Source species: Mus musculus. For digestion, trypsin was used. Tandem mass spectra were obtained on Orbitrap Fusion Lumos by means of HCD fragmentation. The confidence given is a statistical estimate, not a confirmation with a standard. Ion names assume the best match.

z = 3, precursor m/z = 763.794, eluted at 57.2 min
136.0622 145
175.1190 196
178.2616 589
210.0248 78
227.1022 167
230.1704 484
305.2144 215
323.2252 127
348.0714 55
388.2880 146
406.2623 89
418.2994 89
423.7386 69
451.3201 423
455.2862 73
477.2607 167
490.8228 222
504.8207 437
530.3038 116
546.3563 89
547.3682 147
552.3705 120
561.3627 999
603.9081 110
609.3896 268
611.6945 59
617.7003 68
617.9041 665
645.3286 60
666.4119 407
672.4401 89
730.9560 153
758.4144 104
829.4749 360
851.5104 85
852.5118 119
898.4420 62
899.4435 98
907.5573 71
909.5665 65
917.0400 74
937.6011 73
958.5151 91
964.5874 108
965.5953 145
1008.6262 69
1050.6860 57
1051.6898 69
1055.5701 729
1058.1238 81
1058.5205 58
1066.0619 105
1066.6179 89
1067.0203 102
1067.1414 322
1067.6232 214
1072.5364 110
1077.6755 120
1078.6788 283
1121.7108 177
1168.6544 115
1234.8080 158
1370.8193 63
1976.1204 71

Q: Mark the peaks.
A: y1 at 451.3201, y2 at 552.3705, y3 at 609.3896, y4 at 666.4119, y5 at 829.4749, y6 at 958.5151, y7 at 1055.5701, y8 at 1168.6544, b2 at 477.2607, b3 at 909.5665, b3^2+ at 455.2862, b4 at 1008.6262, b4^2+ at 504.8207, b5 at 1121.7108, b5^2+ at 561.3627, b6 at 1234.8080, b6^2+ at 617.9041, b8^2+ at 730.9560, int PE at 227.1022, whole tag at 305.2144

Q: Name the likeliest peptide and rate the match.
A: (+304.21)-GDK(+304.21)VLLPEYGGTK(+304.21)
Probability correct: 99%

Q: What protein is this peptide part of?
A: 10 kDa heat shock protein, mitochondrial (Hspe1, Q64433), residues 68 to 80; number of other genes with the same peptide: 1.